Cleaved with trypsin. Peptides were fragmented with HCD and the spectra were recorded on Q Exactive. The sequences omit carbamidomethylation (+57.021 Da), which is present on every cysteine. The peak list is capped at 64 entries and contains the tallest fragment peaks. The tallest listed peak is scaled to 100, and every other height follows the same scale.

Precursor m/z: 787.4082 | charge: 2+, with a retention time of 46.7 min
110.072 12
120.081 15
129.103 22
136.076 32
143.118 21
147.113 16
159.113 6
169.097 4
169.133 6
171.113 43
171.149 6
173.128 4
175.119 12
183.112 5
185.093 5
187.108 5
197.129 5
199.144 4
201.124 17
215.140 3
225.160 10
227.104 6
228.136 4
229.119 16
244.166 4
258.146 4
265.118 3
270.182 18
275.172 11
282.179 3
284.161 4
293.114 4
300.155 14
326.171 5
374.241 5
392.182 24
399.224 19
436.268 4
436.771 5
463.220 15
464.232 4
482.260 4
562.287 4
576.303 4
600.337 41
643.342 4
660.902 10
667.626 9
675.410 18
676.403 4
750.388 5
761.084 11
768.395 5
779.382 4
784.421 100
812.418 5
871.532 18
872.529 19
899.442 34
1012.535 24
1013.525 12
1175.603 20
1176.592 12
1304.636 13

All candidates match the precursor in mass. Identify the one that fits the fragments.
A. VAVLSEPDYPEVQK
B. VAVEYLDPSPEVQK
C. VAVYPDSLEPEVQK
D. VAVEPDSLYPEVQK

Answer: B (VAVEYLDPSPEVQK). The b and y ions that match come to 7 for A, 13 for B, 7 for C and 10 for D.

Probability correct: 99%
Assigned peaks:
129.103 → y1-H2O+
136.076 → imm. Y
143.118 → a2+
147.113 → y1+
171.113 → b2+
185.093 → int. PS
201.124 → int. VE-CO
227.104 → int. PE
228.136 → int. VQ
229.119 → int. VE
258.146 → y2-NH3+
265.118 → int. EY-CO
270.182 → b3+
275.172 → y2+
293.114 → int. EY
300.155 → int. AVE
326.171 → int. LDP
374.241 → y3+
392.182 → int. VEY
399.224 → b4+
463.220 → int. AVEY
562.287 → b5+
600.337 → y5+
784.421 → y7+
899.442 → y8+
1012.535 → y9+
1175.603 → y10+
1304.636 → y11+